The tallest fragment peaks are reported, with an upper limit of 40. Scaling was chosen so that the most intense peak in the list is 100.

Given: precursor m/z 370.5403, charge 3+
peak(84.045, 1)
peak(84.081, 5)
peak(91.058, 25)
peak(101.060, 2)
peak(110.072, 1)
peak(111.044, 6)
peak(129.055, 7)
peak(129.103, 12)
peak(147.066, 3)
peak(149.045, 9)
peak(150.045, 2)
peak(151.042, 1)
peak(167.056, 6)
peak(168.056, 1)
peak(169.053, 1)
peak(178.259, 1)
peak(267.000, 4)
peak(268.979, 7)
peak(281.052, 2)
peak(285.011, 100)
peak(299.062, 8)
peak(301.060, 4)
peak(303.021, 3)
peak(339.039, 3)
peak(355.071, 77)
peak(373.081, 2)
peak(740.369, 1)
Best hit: VAAKAERVHE [0.60]; or something else [0.40]
Measured neutral mass: 1108.599 Da
Assignments:
740.37  y6
84.05  imm. E-H2O
84.08  imm. K-NH3
110.07  imm. H

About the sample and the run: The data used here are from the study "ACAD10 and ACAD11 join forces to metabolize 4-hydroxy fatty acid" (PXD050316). Sample: Homo sapiens. The sample: material: cell lysate affinity pull-down; extract: anti-HA pull-down. Digestion of the proteins employed Glu-C. These are HCD spectra acquired on Orbitrap Fusion Lumos.